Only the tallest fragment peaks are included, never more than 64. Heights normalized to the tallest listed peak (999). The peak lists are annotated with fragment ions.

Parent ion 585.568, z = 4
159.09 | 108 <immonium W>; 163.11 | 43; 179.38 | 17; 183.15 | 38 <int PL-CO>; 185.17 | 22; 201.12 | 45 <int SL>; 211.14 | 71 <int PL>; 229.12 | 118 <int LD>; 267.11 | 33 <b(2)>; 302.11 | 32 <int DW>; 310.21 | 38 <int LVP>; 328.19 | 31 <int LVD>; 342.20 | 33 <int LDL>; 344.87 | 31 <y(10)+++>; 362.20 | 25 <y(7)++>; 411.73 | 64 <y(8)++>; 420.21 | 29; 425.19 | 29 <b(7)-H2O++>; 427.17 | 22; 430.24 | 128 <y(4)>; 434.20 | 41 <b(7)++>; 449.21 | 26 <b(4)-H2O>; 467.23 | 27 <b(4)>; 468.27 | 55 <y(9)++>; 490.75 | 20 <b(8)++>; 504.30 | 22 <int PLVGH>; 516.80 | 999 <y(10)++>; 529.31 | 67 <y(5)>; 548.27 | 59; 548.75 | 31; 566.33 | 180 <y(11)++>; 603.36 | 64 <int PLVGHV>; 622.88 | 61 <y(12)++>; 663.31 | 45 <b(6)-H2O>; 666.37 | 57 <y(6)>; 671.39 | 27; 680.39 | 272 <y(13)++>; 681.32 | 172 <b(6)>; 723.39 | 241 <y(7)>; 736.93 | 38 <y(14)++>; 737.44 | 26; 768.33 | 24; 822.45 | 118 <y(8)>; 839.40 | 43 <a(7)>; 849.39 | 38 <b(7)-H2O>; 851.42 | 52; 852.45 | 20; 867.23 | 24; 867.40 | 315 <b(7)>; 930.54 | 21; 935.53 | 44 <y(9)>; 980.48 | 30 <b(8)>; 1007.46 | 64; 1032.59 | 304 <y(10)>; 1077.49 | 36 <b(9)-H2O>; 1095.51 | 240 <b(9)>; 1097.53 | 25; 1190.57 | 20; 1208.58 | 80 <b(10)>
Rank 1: EHSLVDWLDLVPLVGHVPSAR, firm, 99%
PTMs: none
Formula: C107H167N29O30
Monoisotopic mass: 2338.2434 Da
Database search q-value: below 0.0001
Source protein: Magnesium transporter MgtE (FEAC_05550, A0A0D8FXD7)

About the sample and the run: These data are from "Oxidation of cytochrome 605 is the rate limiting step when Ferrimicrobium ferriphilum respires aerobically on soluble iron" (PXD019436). The sample was obtained from Ferrimicrobium acidiphilum DSM 19497. Conditions of this sample: strain: DSM 19497; material: cells. Protein cleavage by trypsin. Peptides were fragmented with HCD and the spectra were recorded on Orbitrap Fusion.